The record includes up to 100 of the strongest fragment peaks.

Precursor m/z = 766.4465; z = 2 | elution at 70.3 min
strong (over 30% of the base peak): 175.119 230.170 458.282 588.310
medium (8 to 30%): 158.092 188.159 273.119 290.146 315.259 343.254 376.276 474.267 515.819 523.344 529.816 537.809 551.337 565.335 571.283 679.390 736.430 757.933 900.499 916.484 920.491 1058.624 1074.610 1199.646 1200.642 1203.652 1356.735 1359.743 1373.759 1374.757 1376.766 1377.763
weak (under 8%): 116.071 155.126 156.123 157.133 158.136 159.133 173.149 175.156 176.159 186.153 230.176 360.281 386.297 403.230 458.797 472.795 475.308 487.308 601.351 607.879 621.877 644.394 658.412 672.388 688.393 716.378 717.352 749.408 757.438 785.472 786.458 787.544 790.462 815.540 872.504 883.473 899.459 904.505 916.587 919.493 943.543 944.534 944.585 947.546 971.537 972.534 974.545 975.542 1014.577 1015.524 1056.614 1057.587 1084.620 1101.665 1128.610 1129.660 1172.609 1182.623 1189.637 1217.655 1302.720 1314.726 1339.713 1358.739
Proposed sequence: (+229.16)-LDK(+229.16)ENALDR
Probability: 0.50
Also possible: (+229.16)-LDK(+229.16)ENAIDR, 0.50
I/L variants: identical fragment masses.
Ions assigned (top candidate): 175.119 is y1, 290.146 is y2, 403.230 is y3, 474.267 is y4, 588.310 is y5, 717.352 is y6, 1074.610 is y7, 537.809 is y7^2+, 1189.637 is y8, 343.254 is b1, 458.282 is b2, 815.540 is b3, 944.585 is b4, 472.795 is b4^2+, 1058.624 is b5, 529.816 is b5^2+, 1129.660 is b6, 565.335 is b6^2+, 621.877 is b7^2+, 679.390 is b8^2+, 158.092 is y1-NH3, 273.119 is y2-NH3, 571.283 is y5-NH3, 1057.587 is y7-NH3, 1172.609 is y8-NH3, 315.259 is a1, 787.544 is a3, 916.587 is a4, 1101.665 is a6, 757.438 is p-H2O^2+, 757.933 is p-NH3^2+, 487.308 is internal K(+229.16)E, 601.351 is internal K(+229.16)EN, 672.388 is internal K(+229.16)ENA, 716.378 is internal DK(+229.16)EN, 230.170 is intact tag

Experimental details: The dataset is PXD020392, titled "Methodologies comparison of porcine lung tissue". The sample was prepared from Sus scrofa domesticus. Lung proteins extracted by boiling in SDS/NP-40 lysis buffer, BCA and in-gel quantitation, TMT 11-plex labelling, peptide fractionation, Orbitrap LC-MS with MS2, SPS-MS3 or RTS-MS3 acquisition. Conditions of this sample: material: lung tissue; tmt mix: control and hydrogen sulfide inhalation lung samples; fraction: fraction 4. Protease for the digest: trypsin. MS/MS on Orbitrap Fusion Lumos, fragmentation by HCD.